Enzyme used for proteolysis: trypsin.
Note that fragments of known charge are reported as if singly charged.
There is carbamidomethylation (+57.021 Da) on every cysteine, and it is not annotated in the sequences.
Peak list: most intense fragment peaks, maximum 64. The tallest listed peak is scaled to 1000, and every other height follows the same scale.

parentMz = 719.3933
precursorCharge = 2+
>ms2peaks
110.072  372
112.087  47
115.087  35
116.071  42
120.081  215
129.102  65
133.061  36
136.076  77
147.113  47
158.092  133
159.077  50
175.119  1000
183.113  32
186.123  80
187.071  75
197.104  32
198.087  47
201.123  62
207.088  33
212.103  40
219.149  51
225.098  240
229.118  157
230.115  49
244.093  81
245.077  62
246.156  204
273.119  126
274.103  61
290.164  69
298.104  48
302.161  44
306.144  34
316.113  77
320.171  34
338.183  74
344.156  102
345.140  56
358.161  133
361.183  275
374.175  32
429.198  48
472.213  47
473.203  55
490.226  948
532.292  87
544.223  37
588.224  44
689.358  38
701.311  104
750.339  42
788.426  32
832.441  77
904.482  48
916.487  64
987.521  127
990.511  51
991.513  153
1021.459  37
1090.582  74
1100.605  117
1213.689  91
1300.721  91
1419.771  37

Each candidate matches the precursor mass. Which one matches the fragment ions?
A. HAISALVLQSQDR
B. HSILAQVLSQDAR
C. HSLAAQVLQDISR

Chosen: B (HSILAQVLSQDAR).

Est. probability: 99%
Ion assignments:
  175.119 y1
  110.072 imm H
  361.183 y3
  225.098 b2
  246.156 y2
  158.092 y1-NH3
  987.521 y9
  1100.605 y10
  344.156 y3-NH3
  1213.689 y11
  1300.721 y12
  244.093 int QD
  187.071 int DA
  338.183 b3
  916.487 y8
  201.123 int SI
  159.077 int DA-CO
  112.087 imm R-NH3
  472.213 y4-NH3
  689.358 y6
  320.171 b3-H2O
  207.088 b2-H2O
  183.113 int SI-H2O
  197.104 a2
  788.426 y7